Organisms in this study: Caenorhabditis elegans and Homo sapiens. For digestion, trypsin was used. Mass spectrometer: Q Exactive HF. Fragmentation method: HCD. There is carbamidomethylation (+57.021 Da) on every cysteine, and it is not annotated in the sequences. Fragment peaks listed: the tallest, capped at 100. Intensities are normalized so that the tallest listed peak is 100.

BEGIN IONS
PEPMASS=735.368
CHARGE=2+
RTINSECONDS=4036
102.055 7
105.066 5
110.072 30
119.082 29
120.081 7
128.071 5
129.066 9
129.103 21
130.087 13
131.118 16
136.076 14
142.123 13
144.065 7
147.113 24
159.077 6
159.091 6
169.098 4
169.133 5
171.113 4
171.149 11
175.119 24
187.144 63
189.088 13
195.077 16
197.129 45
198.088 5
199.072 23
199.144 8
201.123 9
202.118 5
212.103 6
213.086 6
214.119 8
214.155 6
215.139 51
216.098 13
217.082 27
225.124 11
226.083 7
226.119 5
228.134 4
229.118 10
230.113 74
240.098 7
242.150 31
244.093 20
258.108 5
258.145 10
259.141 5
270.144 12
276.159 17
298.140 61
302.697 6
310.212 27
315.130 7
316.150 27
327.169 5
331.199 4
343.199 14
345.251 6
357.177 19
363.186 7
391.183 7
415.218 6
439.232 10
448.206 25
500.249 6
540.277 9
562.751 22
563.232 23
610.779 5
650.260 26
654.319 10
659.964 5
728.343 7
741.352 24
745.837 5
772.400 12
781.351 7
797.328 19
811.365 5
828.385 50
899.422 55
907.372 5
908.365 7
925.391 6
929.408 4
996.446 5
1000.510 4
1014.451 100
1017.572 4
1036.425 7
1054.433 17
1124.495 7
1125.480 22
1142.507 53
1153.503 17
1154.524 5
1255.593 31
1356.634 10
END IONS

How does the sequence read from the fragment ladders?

The neutral mass calculated from the precursor m/z 735.368 and charge 2+ is 1468.721 Da.

y ions read from the C-terminal end; the starting point is water plus a proton (19.018):
y1 175.119: +156.101 = R
y3 439.232: +264.113 = a mass that would fit T + Y
y4 540.277: +101.045 = T
y5 654.319: +114.042 = N
y6 741.352: +87.033 = S
y7 828.385: +87.033 = S
y8 899.422: +71.037 = A
y9 1014.451: +115.029 = D
y10 1142.507: +128.056 = Q
y11 1255.593: +113.086 = L/I
y12 1356.634: +101.041 = T
MH+ - last y ion: 113.09 = L/I

What the steps support is LTLQDASSNT{264.113}R; they leave the rest open. Any L could be I.

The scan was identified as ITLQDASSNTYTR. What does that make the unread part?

264.113: YT, 264.111 by calculation
The peptide's calculated mass is 1468.716 Da.

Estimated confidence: very strong, 99%
Fragment annotation: [(1014.451, "y(9)"), (187.144, "a(2)"), (899.422, "y(8)"), (1142.507, "y(10)"), (215.139, "b(2)"), (828.385, "y(7)"), (197.129, "b(2)-H2O"), (1255.593, "y(11)"), (310.212, "b(3)-H2O"), (741.352, "y(6)"), (175.119, "y(1)"), (1125.480, "y(10)-NH3"), (562.751, "y(10)-H2O(2+)"), (357.177, "internal-LQD"), (343.199, "internal-TLQ"), (136.076, "immonium Y"), (654.319, "y(5)"), (1356.634, "y(12)"), (439.232, "y(3)"), (540.277, "y(4)"), (315.130, "internal-QDA"), (1124.495, "y(10)-H2O"), (996.446, "y(9)-H2O"), (259.141, "y(2)-NH3"), (811.365, "y(7)-NH3")]